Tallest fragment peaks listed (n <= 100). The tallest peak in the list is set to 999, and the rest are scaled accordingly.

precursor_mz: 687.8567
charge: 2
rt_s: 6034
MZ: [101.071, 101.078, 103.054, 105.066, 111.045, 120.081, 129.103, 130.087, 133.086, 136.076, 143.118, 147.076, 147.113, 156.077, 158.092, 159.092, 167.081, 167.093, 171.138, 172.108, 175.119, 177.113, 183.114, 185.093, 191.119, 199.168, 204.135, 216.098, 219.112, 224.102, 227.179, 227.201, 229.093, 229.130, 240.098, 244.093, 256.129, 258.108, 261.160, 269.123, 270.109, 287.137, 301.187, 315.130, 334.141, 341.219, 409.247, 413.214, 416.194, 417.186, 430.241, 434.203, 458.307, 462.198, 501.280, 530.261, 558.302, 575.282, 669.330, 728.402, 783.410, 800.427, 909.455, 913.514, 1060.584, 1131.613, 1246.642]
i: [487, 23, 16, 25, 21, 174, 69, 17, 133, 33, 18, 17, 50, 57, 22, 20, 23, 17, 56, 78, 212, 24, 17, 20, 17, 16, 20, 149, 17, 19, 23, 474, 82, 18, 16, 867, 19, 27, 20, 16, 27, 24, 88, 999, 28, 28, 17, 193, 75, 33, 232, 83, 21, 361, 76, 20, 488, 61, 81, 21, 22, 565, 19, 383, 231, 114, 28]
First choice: [Carbamidomethyl]-ADAFLLEGAPSAR
Conf.: 90%
Precursor error: +3.6 ppm; Intensity explained: 78%; Bond coverage: 9 of 12; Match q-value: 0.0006; Measured neutral mass: 1373.699 Da; Order taken from the database: L6-E7, P10-A12
Ions assigned: 175.12 -> y1; 430.24 -> y4; 501.28 -> y5; 558.30 -> y6; 800.43 -> y8; 913.51 -> y9; 1060.58 -> y10; 1131.61 -> y11; 1246.64 -> y12; 244.09 -> b2; 315.13 -> b3; 462.20 -> b4; 575.28 -> b5; 158.09 -> y1-NH3; 229.13 -> y2-NH3; 413.21 -> y4-NH3; 669.33 -> y7-H2O; 101.07 -> a1; 216.10 -> a2; 287.14 -> a3; 434.20 -> a4; 167.08 -> internal PS-H2O; 185.09 -> internal PS; 191.12 -> internal AF-CO; 219.11 -> internal AF; 240.10 -> internal EGA-H2O; 256.13 -> internal APS; 258.11 -> internal EGA; 261.16 -> internal FL; 334.14 -> internal DAF; 120.08 -> imm(F)

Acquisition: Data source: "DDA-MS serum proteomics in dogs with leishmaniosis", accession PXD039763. Sample: Canis lupus familiaris. Conditions of this sample: material: serum; extract: SCX elution 100 mM NH4HCO3. The proteins underwent trypsin digestion. MS/MS acquired on Q Exactive.